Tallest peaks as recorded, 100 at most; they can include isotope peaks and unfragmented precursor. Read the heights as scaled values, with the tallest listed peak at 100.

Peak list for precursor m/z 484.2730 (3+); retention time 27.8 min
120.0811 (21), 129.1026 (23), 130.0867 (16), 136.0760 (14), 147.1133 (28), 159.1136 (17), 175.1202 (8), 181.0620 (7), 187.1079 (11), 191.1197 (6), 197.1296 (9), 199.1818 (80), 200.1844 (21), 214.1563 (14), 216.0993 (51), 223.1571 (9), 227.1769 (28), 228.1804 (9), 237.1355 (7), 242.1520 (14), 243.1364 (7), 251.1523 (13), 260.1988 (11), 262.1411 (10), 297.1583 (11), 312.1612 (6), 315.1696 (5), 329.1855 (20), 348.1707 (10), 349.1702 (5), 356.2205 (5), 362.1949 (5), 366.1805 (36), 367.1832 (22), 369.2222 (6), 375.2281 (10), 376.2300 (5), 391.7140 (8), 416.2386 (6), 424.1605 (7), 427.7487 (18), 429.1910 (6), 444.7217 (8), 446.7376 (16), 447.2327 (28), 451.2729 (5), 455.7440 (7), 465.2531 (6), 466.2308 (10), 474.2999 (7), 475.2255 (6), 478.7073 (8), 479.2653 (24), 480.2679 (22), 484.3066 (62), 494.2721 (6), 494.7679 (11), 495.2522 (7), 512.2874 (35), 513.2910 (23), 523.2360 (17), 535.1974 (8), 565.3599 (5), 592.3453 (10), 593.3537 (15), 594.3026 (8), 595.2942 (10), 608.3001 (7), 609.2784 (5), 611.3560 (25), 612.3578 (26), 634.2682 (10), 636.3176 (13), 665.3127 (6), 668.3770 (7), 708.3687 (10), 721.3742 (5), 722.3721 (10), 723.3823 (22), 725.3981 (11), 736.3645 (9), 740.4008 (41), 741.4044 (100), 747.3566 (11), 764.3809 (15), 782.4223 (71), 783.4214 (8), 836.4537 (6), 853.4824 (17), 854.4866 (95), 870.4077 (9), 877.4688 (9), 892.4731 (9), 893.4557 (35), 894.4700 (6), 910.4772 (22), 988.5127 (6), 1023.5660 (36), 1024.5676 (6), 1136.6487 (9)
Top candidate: VSQILQGGGHDVIK, 99%
Chemical formula: C63H107N19O20 | Error: +2.2 ppm | Intensity explained: 30% | Cleavages seen: 11 of 13 | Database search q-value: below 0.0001 | Measured neutral mass: 1449.797 Da | Stretches of unproven order: V1-S2, D11-V12
Fragment matches: 129.1026 = y1-H2O, 130.0867 = y1-NH3, 147.1133 = y1, 159.1136 = a2, 187.1079 = b2, 260.1988 = y2, 297.1583 = b3-H2O, 315.1696 = b3, 329.1855 = int(SQI), 391.7140 = y8++, 446.7376 = y9-H2O++, 447.2327 = y9-NH3++, 455.7440 = y9++, 474.2999 = y4, 512.2874 = y10++, 611.3560 = y5, 668.3770 = y6, 708.3687 = y7-NH3, 725.3981 = y7, 782.4223 = y8, 783.4214 = y8 iso1, 892.4731 = y9-H2O, 893.4557 = y9-NH3, 910.4772 = y9, 1023.5660 = y10, 1024.5676 = y10 iso1, 1136.6487 = y11

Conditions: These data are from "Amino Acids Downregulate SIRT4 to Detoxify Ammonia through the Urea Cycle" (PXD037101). The sample comes from Mus musculus. Recorded for this sample: material: liver; extract: carbamyl-lysine peptide immunoenrichment. The peptides come from proteins digested with trypsin. Instrument and fragmentation method: Orbitrap Fusion Lumos, HCD.